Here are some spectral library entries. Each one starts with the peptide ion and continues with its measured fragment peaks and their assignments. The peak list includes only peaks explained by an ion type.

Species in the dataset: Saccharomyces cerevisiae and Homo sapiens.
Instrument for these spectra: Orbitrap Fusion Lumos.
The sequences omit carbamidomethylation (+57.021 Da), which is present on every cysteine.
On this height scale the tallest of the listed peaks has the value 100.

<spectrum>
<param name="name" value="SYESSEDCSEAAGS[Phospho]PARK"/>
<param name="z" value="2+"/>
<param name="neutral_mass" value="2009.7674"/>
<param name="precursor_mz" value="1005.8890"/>
<moz>223.108 251.103 303.215 380.146 471.306 597.348 668.387 739.421 766.363 767.338 831.860 837.402 868.466 955.496 956.906 1115.528 1230.555 1328.531 1359.600 1446.634 1533.659 1631.641</moz>
<ab>77 39 10 26 49 45 34 33 9 21 18 13 16 25 100 30 34 16 14 26 27 10</ab>
<assignment>"a2" "b2" "y2" "b3" "y4" "y6-98" "y7-98" "y8-98" "y7" "y15-98^2" "y16-98^2" "y8" "y9-98" "y10-98" "p-98^2" "y11-98" "y12-98" "y12" "y13-98" "y14-98" "y15-98" "y15"</assignment>
</spectrum>
Match probability: 99%

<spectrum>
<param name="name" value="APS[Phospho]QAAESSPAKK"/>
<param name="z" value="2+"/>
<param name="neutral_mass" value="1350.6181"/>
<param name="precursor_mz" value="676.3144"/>
<moz>129.103 130.087 147.113 169.097 238.119 366.178 443.299 543.286 591.812 617.364 627.328 746.405 811.359 817.443 888.480 999.512 1016.542</moz>
<ab>59 12 25 12 12 12 13 79 20 18 100 16 11 39 30 12 15</ab>
<assignment>"y1-18" "y1-17" "y1" "b2" "b3-98" "b4-98" "y4" "y11-98^2" "y12-98^2" "y6" "p-98^2" "y7" "b9-98" "y8" "y9" "y10-17" "y10"</assignment>
</spectrum>
Match probability: 99%